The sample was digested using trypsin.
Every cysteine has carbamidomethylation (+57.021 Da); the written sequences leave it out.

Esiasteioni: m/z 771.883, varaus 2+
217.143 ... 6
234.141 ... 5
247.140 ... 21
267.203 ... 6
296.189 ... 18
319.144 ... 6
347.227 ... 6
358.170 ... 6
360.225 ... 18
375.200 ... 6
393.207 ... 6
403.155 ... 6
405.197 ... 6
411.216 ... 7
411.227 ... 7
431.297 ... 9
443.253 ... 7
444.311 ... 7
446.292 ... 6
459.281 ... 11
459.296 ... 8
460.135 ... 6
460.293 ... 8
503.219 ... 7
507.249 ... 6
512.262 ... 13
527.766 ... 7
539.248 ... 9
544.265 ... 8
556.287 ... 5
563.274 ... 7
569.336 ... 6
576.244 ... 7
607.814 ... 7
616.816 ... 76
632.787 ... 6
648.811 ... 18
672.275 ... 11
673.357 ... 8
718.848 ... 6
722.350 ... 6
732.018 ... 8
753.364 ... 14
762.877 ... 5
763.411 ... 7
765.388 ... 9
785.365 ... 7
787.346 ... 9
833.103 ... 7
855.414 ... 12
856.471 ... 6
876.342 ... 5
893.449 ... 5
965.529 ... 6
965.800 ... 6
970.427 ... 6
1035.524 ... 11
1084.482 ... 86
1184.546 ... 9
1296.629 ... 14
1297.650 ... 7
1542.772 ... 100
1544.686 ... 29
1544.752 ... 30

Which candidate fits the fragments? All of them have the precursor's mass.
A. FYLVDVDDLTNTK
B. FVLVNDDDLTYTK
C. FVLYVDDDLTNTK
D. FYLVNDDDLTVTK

Answer: B (FVLVNDDDLTYTK). Counting the matched b and y ions gives 1 for A, 10 for B, 4 for C and 2 for D.

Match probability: 99%
Annotated peaks:
- 411.227: y3
- 512.262: y4
- 855.414: y7
- 970.427: y8
- 1084.482: y9
- 1296.629: y11
- 648.811: y11^2
- 247.140: b2
- 360.225: b3
- 459.296: b4
- 393.207: y3-18
- 785.365: b7-18
- 431.297: a4
- 762.877: precursor-18^2